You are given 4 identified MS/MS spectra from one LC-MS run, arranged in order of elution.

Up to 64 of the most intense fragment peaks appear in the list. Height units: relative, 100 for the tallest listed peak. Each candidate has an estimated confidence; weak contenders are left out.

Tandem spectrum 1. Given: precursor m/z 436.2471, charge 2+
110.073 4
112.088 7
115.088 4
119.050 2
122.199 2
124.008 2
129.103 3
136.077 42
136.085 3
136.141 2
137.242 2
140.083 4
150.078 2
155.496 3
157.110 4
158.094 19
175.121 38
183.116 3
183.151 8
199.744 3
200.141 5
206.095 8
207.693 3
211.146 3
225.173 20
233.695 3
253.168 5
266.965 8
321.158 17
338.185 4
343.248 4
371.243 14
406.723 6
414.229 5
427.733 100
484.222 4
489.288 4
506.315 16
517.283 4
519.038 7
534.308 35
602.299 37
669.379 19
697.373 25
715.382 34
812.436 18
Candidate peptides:
1. RITYYR (prob. 99%)
What each peak is: 112.088 (immonium R-NH3) | 136.077 (immonium Y) | 157.110 (y1-H2O) | 158.094 (y1-NH3) | 175.121 (y1) | 253.168 (b2-NH3) | 321.158 (y2-NH3) | 338.185 (y2) | 343.248 (a3) | 371.243 (b3) | 427.733 (p-NH3++) | 484.222 (y3-NH3) | 506.315 (a4) | 517.283 (b4-NH3) | 534.308 (b4) | 602.299 (y4) | 669.379 (a5) | 697.373 (b5) | 715.382 (y5)

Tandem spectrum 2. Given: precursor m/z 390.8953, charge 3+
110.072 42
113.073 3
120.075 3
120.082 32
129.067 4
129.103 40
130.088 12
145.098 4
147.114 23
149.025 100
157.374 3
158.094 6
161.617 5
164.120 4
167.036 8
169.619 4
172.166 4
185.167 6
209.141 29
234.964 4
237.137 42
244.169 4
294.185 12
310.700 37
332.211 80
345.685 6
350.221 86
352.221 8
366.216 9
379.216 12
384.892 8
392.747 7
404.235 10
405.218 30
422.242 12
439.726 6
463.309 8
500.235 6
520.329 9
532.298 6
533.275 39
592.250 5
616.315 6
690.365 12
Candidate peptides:
1. HVILGTQQFK (prob. 99%)
What each peak is: 110.072 (immonium H) | 120.082 (immonium F) | 129.103 (y1-H2O) | 130.088 (y1-NH3) | 147.114 (y1) | 209.141 (a2) | 237.137 (b2) | 294.185 (y2) | 332.211 (b3-H2O) | 345.685 (y6-H2O++) | 350.221 (b3) | 366.216 (b7-H2O++) | 384.892 (p-H2O+++) | 404.235 (y3-H2O) | 405.218 (y3-NH3) | 422.242 (y3) | 463.309 (b4) | 520.329 (b5) | 533.275 (y4-NH3) | 690.365 (y6-H2O)

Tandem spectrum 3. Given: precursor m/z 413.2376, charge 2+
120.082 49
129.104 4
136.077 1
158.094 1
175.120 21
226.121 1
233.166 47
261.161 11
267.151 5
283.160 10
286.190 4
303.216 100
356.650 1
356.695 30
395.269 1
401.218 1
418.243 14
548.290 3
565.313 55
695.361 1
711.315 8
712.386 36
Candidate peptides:
1. LFFDKR (prob. 99%)
What each peak is: 120.082 (immonium F) | 158.094 (y1-NH3) | 175.120 (y1) | 233.166 (a2) | 261.161 (b2) | 283.160 (y4++) | 286.190 (y2-NH3) | 303.216 (y2) | 356.695 (y5++) | 401.218 (y3-NH3) | 418.243 (y3) | 548.290 (y4-NH3) | 565.313 (y4) | 695.361 (y5-NH3) | 712.386 (y5)

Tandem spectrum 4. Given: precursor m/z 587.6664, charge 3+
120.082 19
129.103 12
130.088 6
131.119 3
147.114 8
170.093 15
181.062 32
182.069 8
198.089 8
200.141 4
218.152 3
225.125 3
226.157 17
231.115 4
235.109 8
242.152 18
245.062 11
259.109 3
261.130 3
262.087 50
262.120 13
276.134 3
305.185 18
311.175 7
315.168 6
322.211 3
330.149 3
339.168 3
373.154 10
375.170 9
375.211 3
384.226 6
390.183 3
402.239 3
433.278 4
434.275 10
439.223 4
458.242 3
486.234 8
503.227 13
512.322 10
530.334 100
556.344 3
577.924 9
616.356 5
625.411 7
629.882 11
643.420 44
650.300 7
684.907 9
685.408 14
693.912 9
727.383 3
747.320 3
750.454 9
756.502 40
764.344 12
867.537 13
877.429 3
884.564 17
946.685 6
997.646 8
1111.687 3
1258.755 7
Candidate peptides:
1. NM(+15.99)LQFNLQILPKSAK (prob. 99%)
What each peak is: 120.082 (immonium F) | 129.103 (y1-H2O) | 130.088 (y1-NH3) | 147.114 (y1) | 198.089 (b2-CH4SO) | 200.141 (y2-H2O) | 218.152 (y2) | 226.157 (int(PK)) | 242.152 (int(LQ)) | 245.062 (b2-NH3) | 261.130 (int(M(+15.99)L)) | 262.087 (b2) | 262.120 (int(FN)) | 276.134 (int(QF)) | 305.185 (y3) | 311.175 (b3-CH4SO) | 322.211 (y6++) | 375.170 (b3) | 384.226 (int(PKSA)) | 433.278 (y4) | 434.275 (y8-NH3++) | 503.227 (b4) | 512.322 (y5-H2O) | 530.334 (y5) | 556.344 (y10++) | 625.411 (y6-H2O) | 629.882 (y11++) | 643.420 (y6) | 650.300 (b5) | 684.907 (y12-H2O++) | 685.408 (y12-NH3++) | 693.912 (y12++) | 747.320 (b6-NH3) | 750.454 (y13++) | 756.502 (y7) | 764.344 (b6) | 867.537 (y8-NH3) | 877.429 (b7) | 884.564 (y8) | 997.646 (y9) | 1111.687 (y10) | 1258.755 (y11)

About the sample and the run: Sample: Homo sapiens. The protease used was trypsin. Peptide fragmentation: HCD.